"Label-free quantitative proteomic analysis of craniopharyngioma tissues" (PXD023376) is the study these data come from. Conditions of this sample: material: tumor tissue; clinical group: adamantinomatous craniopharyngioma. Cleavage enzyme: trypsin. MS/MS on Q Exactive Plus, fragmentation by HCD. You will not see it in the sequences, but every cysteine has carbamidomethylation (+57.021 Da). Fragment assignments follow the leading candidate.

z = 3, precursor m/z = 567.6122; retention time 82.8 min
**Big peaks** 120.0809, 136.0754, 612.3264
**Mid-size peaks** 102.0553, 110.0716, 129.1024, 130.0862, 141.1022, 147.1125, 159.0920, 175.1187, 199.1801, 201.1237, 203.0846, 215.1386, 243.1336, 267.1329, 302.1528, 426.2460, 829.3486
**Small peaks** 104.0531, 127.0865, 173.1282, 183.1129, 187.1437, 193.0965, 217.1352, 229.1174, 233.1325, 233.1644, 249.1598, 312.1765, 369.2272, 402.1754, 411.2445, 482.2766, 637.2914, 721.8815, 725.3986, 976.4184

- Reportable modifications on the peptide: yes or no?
  No, none to report.

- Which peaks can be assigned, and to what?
  175.1187 -> y1 +R | 369.2272 -> y3 +PP | 426.2460 -> y4 +G | 612.3264 -> y5 +W | 402.1754 -> b3 +HYT | 829.3486 -> b7 | 976.4184 -> b8 +F | 102.0553 -> imm(E) | 110.0716 -> imm(H) | 120.0809 -> imm(F) | 136.0754 -> imm(Y) | 159.0920 -> imm(W)

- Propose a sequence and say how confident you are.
  HYTPSENFIWGPPR - confident

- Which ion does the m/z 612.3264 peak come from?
  m/z 612.3264 is labelled y5, which refers to the last 5 residues (WGPPR), charge 1+.

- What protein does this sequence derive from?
  Opioid growth factor receptor-like protein 1 (OGFRL1, Q5TC84), residues 303 to 316.